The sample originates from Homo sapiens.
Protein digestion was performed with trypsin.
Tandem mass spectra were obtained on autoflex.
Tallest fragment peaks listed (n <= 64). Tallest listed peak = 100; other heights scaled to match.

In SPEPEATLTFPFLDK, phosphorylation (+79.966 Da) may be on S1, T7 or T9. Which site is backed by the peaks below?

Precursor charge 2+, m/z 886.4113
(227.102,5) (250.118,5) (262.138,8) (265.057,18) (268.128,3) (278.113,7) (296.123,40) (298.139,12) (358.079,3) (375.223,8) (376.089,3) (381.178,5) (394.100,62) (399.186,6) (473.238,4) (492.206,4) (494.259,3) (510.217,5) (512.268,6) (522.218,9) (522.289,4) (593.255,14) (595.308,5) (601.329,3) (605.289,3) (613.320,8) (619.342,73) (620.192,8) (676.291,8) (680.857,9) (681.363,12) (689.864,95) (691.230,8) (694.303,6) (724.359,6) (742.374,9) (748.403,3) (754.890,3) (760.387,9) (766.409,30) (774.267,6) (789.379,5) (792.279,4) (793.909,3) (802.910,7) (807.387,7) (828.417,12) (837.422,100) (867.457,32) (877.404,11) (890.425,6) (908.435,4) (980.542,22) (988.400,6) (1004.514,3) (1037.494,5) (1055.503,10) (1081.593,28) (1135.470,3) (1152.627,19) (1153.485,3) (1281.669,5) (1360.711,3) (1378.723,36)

So it is S1: S(ph)PEPEATLTFPFLDK. It is S1, and not T7, that fits b3+ at 394.100, y12++ at 689.864 and y12+ at 1378.723. Modification at S1 explains b3+ at 394.100, y12++ at 689.864 and y12+ at 1378.723; modification at T9 does not.

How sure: 99%
Fragment annotation: precursor-H3PO4++ = 837.422, y12++ = 689.864, y5+ = 619.342, b3+ = 394.100, b3-H3PO4+ = 296.123, y12+ = 1378.723, y7+ = 867.457, y6+ = 766.409, y9+ = 1081.593, y8+ = 980.542, y10+ = 1152.627, b2+ = 265.057, b6-H3PO4+ = 593.255, int. PEA = 298.139, y12-H2O++ 13C = 681.363, precursor-H2O++ = 877.404, b10-H3PO4+ = 1055.503, y12-H2O++ = 680.857, b5-H3PO4+ = 522.218, b6+ = 691.230, b5+ = 620.192, y2+ = 262.138, y3+ = 375.223, int. PEATLT = 613.320, b8-H3PO4+ = 807.387, y14++ = 802.910, b7-H3PO4+ = 694.303, b9-H2O+ = 988.400, int. PEATL = 512.268, b7-H2O+ = 774.267, int. PEAT = 399.186, y11+ = 1281.669, int. PE = 227.102, b7+ = 792.279, int. PFLD = 473.238, y4+ = 522.289, b9-H3PO4+ = 908.435, y6-H2O+ = 748.403, b3-H2O+ = 376.089, y5-H2O+ = 601.329, y12-H2O+ = 1360.711, b10-H2O+ = 1135.470, y14-H2O++ = 793.909, b10+ = 1153.485